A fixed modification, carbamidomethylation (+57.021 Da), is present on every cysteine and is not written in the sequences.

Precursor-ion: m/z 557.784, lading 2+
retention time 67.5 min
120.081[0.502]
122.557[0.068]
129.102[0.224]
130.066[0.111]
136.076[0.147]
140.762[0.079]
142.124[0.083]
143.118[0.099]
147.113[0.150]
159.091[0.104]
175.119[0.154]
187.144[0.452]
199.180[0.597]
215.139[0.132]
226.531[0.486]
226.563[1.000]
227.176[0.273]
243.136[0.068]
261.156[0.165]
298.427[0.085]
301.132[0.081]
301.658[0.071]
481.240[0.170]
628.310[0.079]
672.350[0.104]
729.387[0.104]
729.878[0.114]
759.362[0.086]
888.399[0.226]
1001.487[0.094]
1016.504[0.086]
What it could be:
  LLEMFGYNK (almost certain, 99%)
PTMs: none
Chemical formula: C52H79N11O14S
Share of listed intensity explained: 47%
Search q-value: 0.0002
Fragment matches: 120.081 immonium F | 129.102 y1-H2O | 136.076 immonium Y | 147.113 y1 | 199.180 a2 | 215.139 int(LE-CO) | 227.176 b2 | 243.136 int(LE) | 261.156 y2 | 481.240 y4 | 628.310 y5 | 759.362 y6 | 888.399 y7 | 1001.487 y8

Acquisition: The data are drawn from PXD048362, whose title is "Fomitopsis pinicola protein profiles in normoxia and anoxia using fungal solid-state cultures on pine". The origin of the sample is Fomitopsis pinicola. Protease used: trypsin. Note that the instrument was Orbitrap Exploris 480.